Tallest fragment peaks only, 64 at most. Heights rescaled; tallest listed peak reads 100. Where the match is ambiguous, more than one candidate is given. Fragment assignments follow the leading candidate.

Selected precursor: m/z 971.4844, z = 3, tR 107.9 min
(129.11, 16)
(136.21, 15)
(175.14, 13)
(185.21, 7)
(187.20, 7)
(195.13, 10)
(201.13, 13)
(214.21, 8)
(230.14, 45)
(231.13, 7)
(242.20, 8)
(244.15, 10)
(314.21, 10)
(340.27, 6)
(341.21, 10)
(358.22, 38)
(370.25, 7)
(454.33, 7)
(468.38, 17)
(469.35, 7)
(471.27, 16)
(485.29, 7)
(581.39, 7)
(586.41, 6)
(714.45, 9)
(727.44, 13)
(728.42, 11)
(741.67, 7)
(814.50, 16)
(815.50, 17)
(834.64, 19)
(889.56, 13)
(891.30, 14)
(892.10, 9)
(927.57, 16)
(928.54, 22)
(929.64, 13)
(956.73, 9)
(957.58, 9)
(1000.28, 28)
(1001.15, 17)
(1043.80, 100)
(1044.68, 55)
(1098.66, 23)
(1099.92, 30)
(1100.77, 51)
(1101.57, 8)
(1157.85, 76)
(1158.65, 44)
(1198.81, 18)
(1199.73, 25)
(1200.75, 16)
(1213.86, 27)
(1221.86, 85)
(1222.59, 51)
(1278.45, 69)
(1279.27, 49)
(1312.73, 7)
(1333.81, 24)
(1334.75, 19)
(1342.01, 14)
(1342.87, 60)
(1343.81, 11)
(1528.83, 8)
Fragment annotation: {"y1+ +R": 175.14, "y13++": 741.67, "y14++ +W": 834.64, "y15++ +L": 891.30, "y16++ +M": 956.73, "y17++ +S": 1000.28, "y18++ +S": 1043.80, "y19++ +I": 1099.92, "y20++ +D": 1157.85, "y21++ +Q": 1221.86, "y22++ +L": 1278.45, "y23++ +Q": 1342.01, "b2+ +TQ": 230.14, "b3+ +Q": 358.22, "b4+ +L": 471.27, "b6+ +QD": 714.45, "b15++": 889.56, "y2-NH3+": 314.21, "b3-NH3+": 341.21, "b4-NH3+": 454.33, "b5-H2O+": 581.39}
Putative peptide: TQQLQDISSMLWTNMAISSVAEFRR
Probability correct: 0.99
Modifications: none
Elemental formula: C125H202N36O40S2
Monoisotopic mass: 2911.4320 Da
Precursor mass error: -0.2 ppm
Bonds covered: 13 of 24
Protein: Midasin (MDN1, Q9NU22)
Residues the ladder does not order: T1-Q2, T13-M15, A16-R24

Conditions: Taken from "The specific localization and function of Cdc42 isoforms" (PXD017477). The specimen is from Homo sapiens. Recorded for this sample: strain: HEK; material: cell lysate; extract: GFP-Trap immunoprecipitation, on-bead trypsin/LysC digest; time: 2 days after transfection. Enzymatic digestion was performed using trypsin. Acquired on Orbitrap Fusion with HCD. The fragment scans are low resolution (about ±0.5 m/z).